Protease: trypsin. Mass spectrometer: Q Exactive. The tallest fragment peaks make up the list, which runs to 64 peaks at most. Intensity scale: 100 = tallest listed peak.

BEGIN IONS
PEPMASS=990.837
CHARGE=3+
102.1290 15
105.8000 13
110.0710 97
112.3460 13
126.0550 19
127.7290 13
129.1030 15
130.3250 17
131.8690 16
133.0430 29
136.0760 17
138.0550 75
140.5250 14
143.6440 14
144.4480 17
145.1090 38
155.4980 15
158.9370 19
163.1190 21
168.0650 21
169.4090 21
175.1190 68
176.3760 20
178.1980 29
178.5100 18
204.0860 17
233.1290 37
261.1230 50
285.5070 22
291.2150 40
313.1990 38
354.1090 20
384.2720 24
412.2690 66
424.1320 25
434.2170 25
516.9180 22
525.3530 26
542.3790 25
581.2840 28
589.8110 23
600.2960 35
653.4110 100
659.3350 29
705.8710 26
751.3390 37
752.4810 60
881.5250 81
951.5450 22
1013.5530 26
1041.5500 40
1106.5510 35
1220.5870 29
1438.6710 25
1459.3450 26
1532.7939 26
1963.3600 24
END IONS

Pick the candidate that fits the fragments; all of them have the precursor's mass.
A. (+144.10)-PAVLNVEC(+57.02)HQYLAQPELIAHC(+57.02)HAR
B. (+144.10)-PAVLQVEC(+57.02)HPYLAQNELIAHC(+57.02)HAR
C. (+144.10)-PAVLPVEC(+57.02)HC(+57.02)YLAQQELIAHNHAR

Option: B; peptide: (+144.10)-PAVLQVEC(+57.02)HPYLAQNELIAHC(+57.02)HAR. Matched ions (b and y): 6 for A, 13 for B and 4 for C.

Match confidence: 99%
Peak annotations: 110.0710 = imm(H), 133.0430 = imm(C(cam)), 136.0760 = imm(Y), 145.1090 = cleaved tag, 175.1190 = y(1), 233.1290 = int PY-CO, 261.1230 = int PY, 313.1990 = b(2), 384.2720 = a(3), 412.2690 = b(3), 525.3530 = b(4), 589.8110 = b(9)²⁺, 653.4110 = b(5), 751.3390 = y(6), 752.4810 = b(6), 881.5250 = b(7), 1013.5530 = a(8), 1041.5500 = b(8), 1106.5510 = y(9), 1220.5870 = y(10), 1532.7939 = y(13)